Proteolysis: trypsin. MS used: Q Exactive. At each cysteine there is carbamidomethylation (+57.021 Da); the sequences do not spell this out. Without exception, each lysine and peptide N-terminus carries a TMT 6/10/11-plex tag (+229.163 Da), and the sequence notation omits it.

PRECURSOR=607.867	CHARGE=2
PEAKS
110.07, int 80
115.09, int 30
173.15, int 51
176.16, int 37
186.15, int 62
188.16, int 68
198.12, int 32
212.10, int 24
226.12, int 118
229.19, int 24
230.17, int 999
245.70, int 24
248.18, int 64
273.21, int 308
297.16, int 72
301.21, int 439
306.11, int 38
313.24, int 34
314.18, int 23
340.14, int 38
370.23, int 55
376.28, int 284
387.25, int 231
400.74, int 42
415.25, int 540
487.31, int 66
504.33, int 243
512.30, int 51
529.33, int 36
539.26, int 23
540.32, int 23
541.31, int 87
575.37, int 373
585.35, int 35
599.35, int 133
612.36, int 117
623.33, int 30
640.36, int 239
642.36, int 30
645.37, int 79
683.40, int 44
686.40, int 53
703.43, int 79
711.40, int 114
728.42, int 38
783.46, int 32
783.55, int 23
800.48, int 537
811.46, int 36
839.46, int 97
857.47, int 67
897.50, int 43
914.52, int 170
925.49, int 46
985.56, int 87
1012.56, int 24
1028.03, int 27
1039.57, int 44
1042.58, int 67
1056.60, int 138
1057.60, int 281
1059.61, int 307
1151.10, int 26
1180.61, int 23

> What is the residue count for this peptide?
A total of 7 residues.

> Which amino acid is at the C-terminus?
Lysine, K.

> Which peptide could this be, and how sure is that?
ANPQAQK
Est. probability: 99%
Also possible: -

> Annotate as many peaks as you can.
198.12 = internal-PQ-CO, 212.10 = internal-NP, 226.12 = internal-PQ, 230.17 = tag ion, 273.21 = a1, 297.16 = internal-PQA, 301.21 = b1, 376.28 = y1, 387.25 = a2, 400.74 = y5 2+, 415.25 = b2, 487.31 = y2-NH3, 504.33 = y2, 512.30 = b3, 575.37 = y3, 599.35 = parent-NH3 2+, 612.36 = a4, 623.33 = b4-NH3, 640.36 = b4, 683.40 = a5, 686.40 = y4-NH3, 703.43 = y4, 711.40 = b5, 800.48 = y5, 811.46 = a6, 839.46 = b6, 897.50 = y6-NH3, 914.52 = y6

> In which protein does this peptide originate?
Envoplakin (EVPL, Q92817), residues 520 to 526 (other genes whose proteins hold it: 1).

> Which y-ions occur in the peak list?
y1, y2, y3, y4, y5 and y6.

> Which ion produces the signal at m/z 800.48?
For m/z 800.48, the assignment is y5: the last 5 residues (PQAQK), charge 1+.